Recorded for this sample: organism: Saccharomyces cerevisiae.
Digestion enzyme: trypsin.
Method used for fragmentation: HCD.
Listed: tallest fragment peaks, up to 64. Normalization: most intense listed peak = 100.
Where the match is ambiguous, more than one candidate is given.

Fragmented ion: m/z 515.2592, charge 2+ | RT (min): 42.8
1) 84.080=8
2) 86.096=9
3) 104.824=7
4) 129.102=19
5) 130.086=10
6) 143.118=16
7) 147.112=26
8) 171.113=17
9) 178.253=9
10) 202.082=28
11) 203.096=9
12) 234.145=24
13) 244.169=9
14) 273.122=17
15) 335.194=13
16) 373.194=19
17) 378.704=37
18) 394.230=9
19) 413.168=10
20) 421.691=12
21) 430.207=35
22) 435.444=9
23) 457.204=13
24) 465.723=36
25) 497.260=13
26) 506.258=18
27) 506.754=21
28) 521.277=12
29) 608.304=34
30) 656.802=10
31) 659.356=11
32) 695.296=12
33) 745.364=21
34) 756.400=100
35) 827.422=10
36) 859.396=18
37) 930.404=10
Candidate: VANHSWTSK, probability 99%
PTMs: none
Formula: C45H68N14O14
Precursor error: -0.1 ppm
Bond coverage: 8 of 8
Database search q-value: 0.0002
Neutral mass: 1028.504 Da
Identified fragments: [(147.112, "y1"), (234.145, "y2"), (335.194, "y3"), (521.277, "y4"), (608.304, "y5"), (745.364, "y6"), (430.207, "y7^2+"), (465.723, "y8^2+"), (171.113, "b2"), (129.102, "y1-H2O"), (130.086, "y1-NH3"), (421.691, "y7-NH3^2+"), (203.096, "b4-NH3^2+"), (143.118, "a2"), (506.258, "precursor-H2O^2+"), (84.080, "immonium K-NH3")]